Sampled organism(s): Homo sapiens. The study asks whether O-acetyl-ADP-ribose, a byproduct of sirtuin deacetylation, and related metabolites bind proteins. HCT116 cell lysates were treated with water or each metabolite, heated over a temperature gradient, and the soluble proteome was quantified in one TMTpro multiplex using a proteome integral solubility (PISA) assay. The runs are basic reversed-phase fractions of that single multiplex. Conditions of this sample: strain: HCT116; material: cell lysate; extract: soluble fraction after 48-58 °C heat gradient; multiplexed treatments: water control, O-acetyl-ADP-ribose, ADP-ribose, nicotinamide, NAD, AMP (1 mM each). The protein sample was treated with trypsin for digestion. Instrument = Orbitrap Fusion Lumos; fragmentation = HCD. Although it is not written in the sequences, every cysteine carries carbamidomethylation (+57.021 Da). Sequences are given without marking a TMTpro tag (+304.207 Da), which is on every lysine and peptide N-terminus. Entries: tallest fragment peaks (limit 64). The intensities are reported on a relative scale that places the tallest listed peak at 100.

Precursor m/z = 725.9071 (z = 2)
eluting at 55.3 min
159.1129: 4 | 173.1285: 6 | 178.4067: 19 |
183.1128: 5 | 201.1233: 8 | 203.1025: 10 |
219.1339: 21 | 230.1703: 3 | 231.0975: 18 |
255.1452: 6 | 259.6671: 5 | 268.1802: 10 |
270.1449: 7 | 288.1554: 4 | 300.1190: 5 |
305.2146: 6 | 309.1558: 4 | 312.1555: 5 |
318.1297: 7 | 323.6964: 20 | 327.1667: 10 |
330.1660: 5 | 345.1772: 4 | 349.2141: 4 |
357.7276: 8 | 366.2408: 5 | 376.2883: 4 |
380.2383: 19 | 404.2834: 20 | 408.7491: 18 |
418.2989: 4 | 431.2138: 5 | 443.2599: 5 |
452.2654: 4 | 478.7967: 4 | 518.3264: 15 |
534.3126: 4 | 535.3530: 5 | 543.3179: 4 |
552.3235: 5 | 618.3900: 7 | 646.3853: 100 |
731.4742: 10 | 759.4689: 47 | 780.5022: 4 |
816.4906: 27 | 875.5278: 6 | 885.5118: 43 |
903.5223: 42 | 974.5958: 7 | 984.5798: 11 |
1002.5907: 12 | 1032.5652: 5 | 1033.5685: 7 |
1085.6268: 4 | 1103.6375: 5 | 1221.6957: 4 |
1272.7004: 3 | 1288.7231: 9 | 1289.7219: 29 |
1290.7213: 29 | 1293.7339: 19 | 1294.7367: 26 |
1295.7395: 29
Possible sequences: {"VNQIGSVTESI": "toss-up", "VNQIGSVTESL": "toss-up"}
The I/L forms fit the peaks equally well.
Measured neutral mass: 1449.800 Da
Peak assignments for the leading candidate:
m/z 646.3853: b3
m/z 759.4689: b4
m/z 885.5118: b6-H2O
m/z 903.5223: b6
m/z 816.4906: b5
m/z 219.1339: y2
m/z 404.2834: b1
m/z 231.0975: internal TE
m/z 518.3264: b2
m/z 1002.5907: b7
m/z 984.5798: b7-H2O
m/z 203.1025: internal TE-CO
m/z 731.4742: a4
m/z 201.1233: y2-H2O
m/z 618.3900: a3
m/z 270.1449: internal SVT-H2O
m/z 974.5958: a7
m/z 318.1297: internal TES
m/z 875.5278: a6
m/z 305.2146: intact tag
m/z 431.2138: y4-H2O
m/z 1103.6375: b8
m/z 330.1660: y3-H2O
m/z 300.1190: internal TES-H2O
m/z 345.1772: internal GSVT
m/z 1085.6268: b8-H2O
m/z 376.2883: a1
m/z 288.1554: internal SVT